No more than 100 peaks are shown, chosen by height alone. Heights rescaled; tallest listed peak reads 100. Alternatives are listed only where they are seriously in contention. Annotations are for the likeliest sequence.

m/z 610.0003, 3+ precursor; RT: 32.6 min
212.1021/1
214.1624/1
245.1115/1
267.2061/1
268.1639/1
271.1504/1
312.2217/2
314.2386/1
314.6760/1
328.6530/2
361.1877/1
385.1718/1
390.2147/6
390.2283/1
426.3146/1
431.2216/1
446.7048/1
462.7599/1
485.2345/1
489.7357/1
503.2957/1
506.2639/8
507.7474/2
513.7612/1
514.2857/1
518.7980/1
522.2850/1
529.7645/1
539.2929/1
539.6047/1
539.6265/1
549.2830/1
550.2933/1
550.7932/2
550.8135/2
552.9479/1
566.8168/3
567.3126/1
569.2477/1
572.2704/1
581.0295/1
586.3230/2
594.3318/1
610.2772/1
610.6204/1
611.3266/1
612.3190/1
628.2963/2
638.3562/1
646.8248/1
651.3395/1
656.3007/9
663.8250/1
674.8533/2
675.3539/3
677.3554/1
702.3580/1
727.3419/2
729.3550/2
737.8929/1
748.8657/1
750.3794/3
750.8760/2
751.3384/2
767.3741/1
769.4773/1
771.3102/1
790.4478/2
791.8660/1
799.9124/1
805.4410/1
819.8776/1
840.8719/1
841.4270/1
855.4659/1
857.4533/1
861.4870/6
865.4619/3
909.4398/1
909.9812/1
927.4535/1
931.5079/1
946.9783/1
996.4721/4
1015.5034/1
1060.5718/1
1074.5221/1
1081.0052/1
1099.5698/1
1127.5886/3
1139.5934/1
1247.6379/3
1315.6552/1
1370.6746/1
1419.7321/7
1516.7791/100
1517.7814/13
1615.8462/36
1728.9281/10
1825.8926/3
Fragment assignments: 390.2147 (y3 +WGK), 503.2957 (y4 +L), 677.3554 (y6 +SS), 790.4478 (y7 +L), 861.4870 (y8 +A), 566.8168 (y10++ +RN[Deamidated]), 1247.6379 (y11 +D), 674.8533 (y12++ +T), 1419.7321 (y13 +A), 1516.7791 (y14 +P), 506.2639 (y14+++), 1615.8462 (y15 +V), 1728.9281 (y16 +L), 750.3794 (y14-NH3++), 799.9124 (y15-NH3++), 268.1639 (int. VPA), 385.1718 (int. PATD), 656.3007 (int. PATDRN[Deamidated]), 675.3539 (y12++ isotope), 750.8760 (y14-NH3++ isotope), 1517.7814 (y14 isotope)
Peptide call: VLVPATDRN[Deamidated]ALSSLWGK (95%)
Calculated monoisotopic mass: 1826.9890 Da
Bonds covered: 12 of 16
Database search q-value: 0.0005
From protein: Eukaryotic translation initiation factor 3 subunit E (Eif3e, P60229)
Protein positions: 156-172
Organism: Mus musculus
Order not fixed by the main ion series: R8-N9, W15-K17

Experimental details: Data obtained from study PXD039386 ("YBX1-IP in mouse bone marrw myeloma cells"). Sample: Mus musculus. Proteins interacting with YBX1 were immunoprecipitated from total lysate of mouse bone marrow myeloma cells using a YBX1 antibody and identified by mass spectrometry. Sample conditions: material: bone marrow myeloma cells; treatment: immunoprecipitation with anti-YBX1 antibody; extract: YBX1 immunoprecipitate, in-gel trypsin digest. Protein digestion was performed with trypsin. Fragmentation: CID; instrument: Q Exactive HF.